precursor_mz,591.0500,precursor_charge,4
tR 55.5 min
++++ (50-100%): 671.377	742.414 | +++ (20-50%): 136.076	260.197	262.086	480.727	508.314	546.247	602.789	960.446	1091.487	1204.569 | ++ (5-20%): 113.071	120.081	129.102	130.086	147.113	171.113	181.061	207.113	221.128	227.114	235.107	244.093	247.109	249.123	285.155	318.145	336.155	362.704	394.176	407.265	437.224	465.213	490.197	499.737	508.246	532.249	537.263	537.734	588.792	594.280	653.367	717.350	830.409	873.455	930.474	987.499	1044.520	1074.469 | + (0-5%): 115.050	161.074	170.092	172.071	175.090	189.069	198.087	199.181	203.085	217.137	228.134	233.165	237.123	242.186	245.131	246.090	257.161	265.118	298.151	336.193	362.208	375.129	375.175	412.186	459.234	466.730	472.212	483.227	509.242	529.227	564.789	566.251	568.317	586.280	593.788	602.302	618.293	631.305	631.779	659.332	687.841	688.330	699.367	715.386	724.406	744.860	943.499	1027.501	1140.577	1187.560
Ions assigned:
m/z 115.050: internal GG
m/z 120.081: imm. F
m/z 129.102: y1-H2O
m/z 130.086: y1-NH3
m/z 136.076: imm. Y
m/z 147.113: y1
m/z 161.074: internal GM-CO
m/z 171.113: internal IG
m/z 172.071: internal GGG
m/z 175.090: internal MA-CO
m/z 189.069: internal GM
m/z 198.087: b2-CH4SO
m/z 203.085: internal MA
m/z 207.113: internal AY-CO
m/z 217.137: internal MI-CO
m/z 221.128: internal TF-CO
m/z 228.134: internal IGG
m/z 235.107: internal AY
m/z 237.123: internal YT-CO
m/z 242.186: y2-H2O
m/z 244.093: internal NE
m/z 245.131: internal MI
m/z 246.090: internal GGM
m/z 247.109: internal YT-H2O
m/z 249.123: internal TF
m/z 260.197: y2
m/z 262.086: b2
m/z 265.118: internal YT
m/z 285.155: internal IGGG
m/z 318.145: internal AYT-H2O
m/z 336.155: internal AYT
m/z 336.193: y5++
m/z 362.208: internal TFL
m/z 362.704: y6-H2O++
m/z 394.176: internal YTF-H2O
m/z 407.265: y3
m/z 412.186: internal YTF
m/z 472.212: b8-NH3++
m/z 480.727: b8++
m/z 483.227: internal AYTF
m/z 490.197: b4
m/z 508.314: y4
m/z 537.734: b9-NH3++
m/z 546.247: b9++
m/z 593.788: b10-H2O++
m/z 594.280: b10-NH3++
m/z 602.789: b10++
m/z 618.293: b5
m/z 653.367: y5-H2O
m/z 659.332: b11++
m/z 671.377: y5
m/z 687.841: b12++
m/z 724.406: y6-H2O
m/z 742.414: y6
m/z 744.860: b14++
m/z 873.455: y7
m/z 930.474: y8
m/z 960.446: b8
m/z 987.499: y9
m/z 1027.501: y10-NH3
m/z 1044.520: y10
m/z 1074.469: b9-NH3
m/z 1091.487: b9
m/z 1140.577: y11-NH3
m/z 1204.569: b10
Assignment: NM[+15.9949]LDKVNEMIIGGGMAYTFLK
ID confidence: 99%
Calculated mass: 2360.1578 Da; Precursor error: +5.5 ppm; Source protein: Phosphoglycerate kinase 2 (PGK2, P07205); Residues: 226-246; Taxon: Homo sapiens; Order not shown by the fragments: N1-M2, L3-D4, V6-E8

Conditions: The sample material stems from Homo sapiens. For digestion, trypsin was used. For these spectra the fragmentation method was HCD.